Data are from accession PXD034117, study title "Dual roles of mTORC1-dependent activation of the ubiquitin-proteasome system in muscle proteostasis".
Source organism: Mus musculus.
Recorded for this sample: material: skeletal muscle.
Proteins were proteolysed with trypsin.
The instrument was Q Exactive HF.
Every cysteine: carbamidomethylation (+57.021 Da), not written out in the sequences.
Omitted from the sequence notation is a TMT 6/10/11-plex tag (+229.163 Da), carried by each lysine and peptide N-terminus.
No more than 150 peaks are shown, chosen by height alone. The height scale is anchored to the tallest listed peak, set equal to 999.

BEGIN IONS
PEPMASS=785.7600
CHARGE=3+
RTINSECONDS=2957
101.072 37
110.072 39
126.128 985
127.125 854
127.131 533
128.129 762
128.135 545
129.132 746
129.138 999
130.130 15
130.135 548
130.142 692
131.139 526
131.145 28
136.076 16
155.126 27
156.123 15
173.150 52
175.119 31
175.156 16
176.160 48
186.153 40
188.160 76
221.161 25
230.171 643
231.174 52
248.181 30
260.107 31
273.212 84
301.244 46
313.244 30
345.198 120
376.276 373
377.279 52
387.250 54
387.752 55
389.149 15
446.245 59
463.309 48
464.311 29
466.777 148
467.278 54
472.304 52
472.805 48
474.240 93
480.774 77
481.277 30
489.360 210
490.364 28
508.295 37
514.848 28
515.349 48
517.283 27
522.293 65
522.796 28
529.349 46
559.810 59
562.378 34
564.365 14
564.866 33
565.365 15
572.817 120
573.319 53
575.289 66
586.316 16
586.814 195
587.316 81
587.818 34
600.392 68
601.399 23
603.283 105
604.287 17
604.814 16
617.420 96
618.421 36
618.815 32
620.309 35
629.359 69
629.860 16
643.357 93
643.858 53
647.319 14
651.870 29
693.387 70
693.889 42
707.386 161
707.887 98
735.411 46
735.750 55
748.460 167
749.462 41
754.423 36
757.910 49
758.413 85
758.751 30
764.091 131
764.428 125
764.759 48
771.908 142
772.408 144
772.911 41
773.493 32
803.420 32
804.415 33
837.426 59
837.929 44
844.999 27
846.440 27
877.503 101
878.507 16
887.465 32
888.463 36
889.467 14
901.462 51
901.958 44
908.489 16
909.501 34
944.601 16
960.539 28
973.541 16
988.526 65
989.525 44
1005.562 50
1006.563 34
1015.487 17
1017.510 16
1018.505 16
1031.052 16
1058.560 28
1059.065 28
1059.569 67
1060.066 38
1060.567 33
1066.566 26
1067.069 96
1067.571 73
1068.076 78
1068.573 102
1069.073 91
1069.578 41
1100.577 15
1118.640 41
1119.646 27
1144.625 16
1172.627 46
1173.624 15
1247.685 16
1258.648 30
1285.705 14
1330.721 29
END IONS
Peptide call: DEEKM(+15.99)ELQEMQLK isolated at M+1
Confidence: good
Next best: n/a
PTMs: oxidation on M5; Chemical formula: C92[13C]12H175N20[15N]3O33S2; Share of listed intensity explained: 69%; Neutral mass: 2354.258 Da (M+1 peak); Order not shown by the fragments: none
Peak labels: immonium Q (101.072); tag reporter (126.128); tag reporter (127.125); tag reporter (127.131); tag reporter (128.129); tag reporter (128.135); tag reporter (129.132); tag reporter (129.138); tag reporter (130.130); tag reporter (130.135); tag reporter (130.142); tag reporter (131.139); tag reporter (131.145); cleaved tag (230.171); cleaved tag M+1 (231.174); b1 (345.198); y1 (376.276); y1 M+1 (377.279); QEM internal (389.149); a2 (446.245); b2 (474.240); b4^2 (480.774); b4^2 M+1 (481.277); y2 (489.360); y2 M+1 (490.364); a3 (575.289); y3-17 (600.392); y3-17 M+1 (601.399); b3 (603.283); b3 M+1 (604.287); y3 (617.420); y3 M+1 (618.421); b6^2 (618.815); y4 (748.460); y4 M+1 (749.462); p-64^3 (764.091); p-64^3 M+1 (764.428); p-64^3 M+2 (764.759); y5 (877.503); y5 M+1 (878.507); b4 (960.539); y6-17 (988.526); y6-17 M+1 (989.525); y6 (1005.562); y6 M+1 (1006.563); y7 (1118.640); y7 M+1 (1119.646); b6-64 (1172.627); b6-64 M+1 (1173.624); y8 (1247.685); b7-64 (1285.705); y9-64 (1330.721)